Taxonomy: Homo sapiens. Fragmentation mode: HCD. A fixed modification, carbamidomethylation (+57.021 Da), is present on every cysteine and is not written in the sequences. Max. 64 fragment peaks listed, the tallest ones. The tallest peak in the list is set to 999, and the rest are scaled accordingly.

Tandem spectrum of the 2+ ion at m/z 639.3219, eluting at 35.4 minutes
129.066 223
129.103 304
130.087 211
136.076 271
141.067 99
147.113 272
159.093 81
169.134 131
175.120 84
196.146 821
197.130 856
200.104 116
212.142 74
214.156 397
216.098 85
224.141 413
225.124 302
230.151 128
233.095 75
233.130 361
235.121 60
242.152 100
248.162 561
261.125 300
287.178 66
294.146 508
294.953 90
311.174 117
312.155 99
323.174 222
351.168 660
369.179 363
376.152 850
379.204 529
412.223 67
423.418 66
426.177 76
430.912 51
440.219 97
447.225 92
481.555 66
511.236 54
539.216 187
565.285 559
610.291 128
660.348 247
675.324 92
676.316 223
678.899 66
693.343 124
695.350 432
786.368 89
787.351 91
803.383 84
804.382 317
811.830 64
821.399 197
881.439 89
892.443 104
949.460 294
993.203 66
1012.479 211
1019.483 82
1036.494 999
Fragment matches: 147.113 = y1 | 248.162 = y2 | 379.204 = y3 | 565.285 = y4 | 693.343 = y5 | 821.399 = y6 | 892.443 = y7 | 949.460 = y8 | 1036.494 = y9 | 242.152 = b2 | 129.103 = y1-18 | 130.087 = y1-17 | 230.151 = y2-18 | 675.324 = y5-18 | 676.316 = y5-17 | 803.383 = y6-18 | 804.382 = y6-17 | 224.141 = b2-18 | 225.124 = b2-17 | 311.174 = b3-18 | 312.155 = b3-17 | 369.179 = b4-17 | 440.219 = b5-17 | 695.350 = b7-18 | 881.439 = b8-18 | 1012.479 = b9-18 | 214.156 = a2 | 129.066 = internal-GA | 200.104 = internal-AQ | 216.098 = internal-SGA | 233.095 = internal-MT | 159.093 = imm W
Assignment: QLSGAQQWMTK
Probability correct: 0.99
PTMs: none
Molecular formula: C55H88N16O17S
Theoretical neutral mass: 1276.6234 Da
Protein's organism: Homo sapiens
Measured neutral mass: 1276.629 Da
Order taken from the database: Q1-L2